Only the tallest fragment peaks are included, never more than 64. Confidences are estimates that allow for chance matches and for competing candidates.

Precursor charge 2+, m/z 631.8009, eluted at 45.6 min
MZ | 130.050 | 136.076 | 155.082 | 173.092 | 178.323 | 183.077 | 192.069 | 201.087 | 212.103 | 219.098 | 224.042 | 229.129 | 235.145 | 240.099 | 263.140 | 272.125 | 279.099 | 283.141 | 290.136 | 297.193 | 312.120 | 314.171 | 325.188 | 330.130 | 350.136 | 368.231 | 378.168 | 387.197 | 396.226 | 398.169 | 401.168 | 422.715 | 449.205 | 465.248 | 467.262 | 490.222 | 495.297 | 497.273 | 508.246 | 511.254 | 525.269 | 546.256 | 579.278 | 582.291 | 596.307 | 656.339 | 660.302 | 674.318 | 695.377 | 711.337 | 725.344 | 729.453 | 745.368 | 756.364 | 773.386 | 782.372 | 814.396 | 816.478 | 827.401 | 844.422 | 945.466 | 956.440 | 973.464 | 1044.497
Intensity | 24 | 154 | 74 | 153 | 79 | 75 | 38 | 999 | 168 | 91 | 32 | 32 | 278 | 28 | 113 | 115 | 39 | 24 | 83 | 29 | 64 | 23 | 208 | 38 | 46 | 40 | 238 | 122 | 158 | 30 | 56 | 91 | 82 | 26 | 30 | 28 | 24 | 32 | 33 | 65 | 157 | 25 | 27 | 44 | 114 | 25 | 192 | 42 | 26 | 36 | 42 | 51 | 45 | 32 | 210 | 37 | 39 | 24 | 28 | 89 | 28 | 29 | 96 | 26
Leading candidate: VYDAPNLAEAEA (confidence 0.99)
Molecular formula: C55H83N13O21
Calculated mass: 1261.5826 Da
Mass error: +3.6 ppm
Bond coverage: 9 of 11
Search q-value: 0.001
Observed mass: 1261.587 Da
Cleavage: one end was not made by the enzyme
What each peak is: 201.087 [y2-H2O], 235.145 [a2], 378.168 [b3], 773.386 [b7], 325.188 [int. PNL], 660.302 [b6], 212.103 [int. PN], 396.226 [int. APNL], 525.269 [int. PNLAE], 136.076 [imm. Y], 272.125 [y3-H2O], 596.307 [int. PNLAEA], 263.140 [b2], 973.464 [b9], 219.098 [y2], 844.422 [b8], 290.136 [y3], 449.205 [b4], 312.120 [int. EAE-H2O], 401.168 [y4-H2O], 350.136 [int. YDA], 814.396 [y8], 279.099 [int. YD], 330.130 [int. EAE], 756.364 [b7-NH3], 398.169 [int. DAPN], 956.440 [b9-NH3], 490.222 [y5], 827.401 [b8-NH3], 945.466 [a9], 1044.497 [b10], 546.256 [b5], 283.141 [int. APN], 314.171 [int. LAE]

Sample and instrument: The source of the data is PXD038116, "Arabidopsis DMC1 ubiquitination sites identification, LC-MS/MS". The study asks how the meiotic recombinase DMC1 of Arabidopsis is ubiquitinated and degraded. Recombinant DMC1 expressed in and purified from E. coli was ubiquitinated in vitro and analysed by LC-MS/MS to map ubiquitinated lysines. Sample conditions: organism: Arabidopsis thaliana; material: recombinant DMC1 protein purified from Escherichia coli; treatment: in vitro ubiquitination assay. Enzyme used for proteolysis: trypsin. Measured on Orbitrap Fusion Lumos.